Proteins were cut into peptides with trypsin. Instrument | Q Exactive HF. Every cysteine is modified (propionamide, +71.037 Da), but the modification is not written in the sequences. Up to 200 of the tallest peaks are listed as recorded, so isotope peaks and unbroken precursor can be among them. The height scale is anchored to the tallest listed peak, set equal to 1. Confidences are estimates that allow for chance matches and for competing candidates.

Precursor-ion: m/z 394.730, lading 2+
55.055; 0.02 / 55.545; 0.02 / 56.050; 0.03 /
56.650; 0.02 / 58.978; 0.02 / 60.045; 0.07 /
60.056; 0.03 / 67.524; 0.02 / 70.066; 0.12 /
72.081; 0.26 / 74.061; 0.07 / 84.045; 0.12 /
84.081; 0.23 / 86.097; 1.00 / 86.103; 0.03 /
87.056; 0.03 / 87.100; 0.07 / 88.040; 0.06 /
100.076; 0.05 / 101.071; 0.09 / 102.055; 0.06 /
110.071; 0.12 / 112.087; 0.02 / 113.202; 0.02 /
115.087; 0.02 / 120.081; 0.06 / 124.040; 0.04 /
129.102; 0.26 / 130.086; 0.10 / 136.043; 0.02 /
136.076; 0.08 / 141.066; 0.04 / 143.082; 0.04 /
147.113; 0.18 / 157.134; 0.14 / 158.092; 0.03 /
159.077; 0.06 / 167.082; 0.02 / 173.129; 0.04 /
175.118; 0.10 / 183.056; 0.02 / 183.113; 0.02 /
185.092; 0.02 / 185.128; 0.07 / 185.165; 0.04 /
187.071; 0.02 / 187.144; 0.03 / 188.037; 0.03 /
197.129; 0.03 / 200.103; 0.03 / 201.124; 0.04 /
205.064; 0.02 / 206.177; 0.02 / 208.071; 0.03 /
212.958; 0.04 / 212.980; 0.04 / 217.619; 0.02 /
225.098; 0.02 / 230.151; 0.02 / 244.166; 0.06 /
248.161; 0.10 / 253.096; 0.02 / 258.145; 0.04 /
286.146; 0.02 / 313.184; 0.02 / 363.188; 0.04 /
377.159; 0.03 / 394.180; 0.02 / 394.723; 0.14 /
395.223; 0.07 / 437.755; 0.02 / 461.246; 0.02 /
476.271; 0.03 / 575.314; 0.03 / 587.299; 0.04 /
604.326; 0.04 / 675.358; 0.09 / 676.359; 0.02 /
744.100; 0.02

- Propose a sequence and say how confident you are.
  IAQLDTK, probability 99%

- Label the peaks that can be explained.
  74.061 immonium T, 84.045 immonium Q-NH3, 84.081 immonium K-NH3, 86.097 immonium L/I, 87.100 immonium L/I iso1, 88.040 immonium D, 101.071 immonium Q, 129.102 y1-H2O, 130.086 y1-NH3, 147.113 y1, 157.134 a2, 185.128 b2, 230.151 y2-H2O, 248.161 y2, 313.184 b3, 363.188 y3, 476.271 y4, 587.299 y5-NH3, 604.326 y5

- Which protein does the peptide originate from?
  Pyridine nucleotide-disulfide oxidoreductase domain-containing protein 2 (PYROXD2, Q3MHH6), residues 365 to 371.

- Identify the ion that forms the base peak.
  The annotation at m/z 86.097 is immonium L/I, which stands for the immonium ion of leucine or isoleucine.

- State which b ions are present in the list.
  b2 and b3.

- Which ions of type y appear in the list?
  y1, y2, y3, y4 and y5.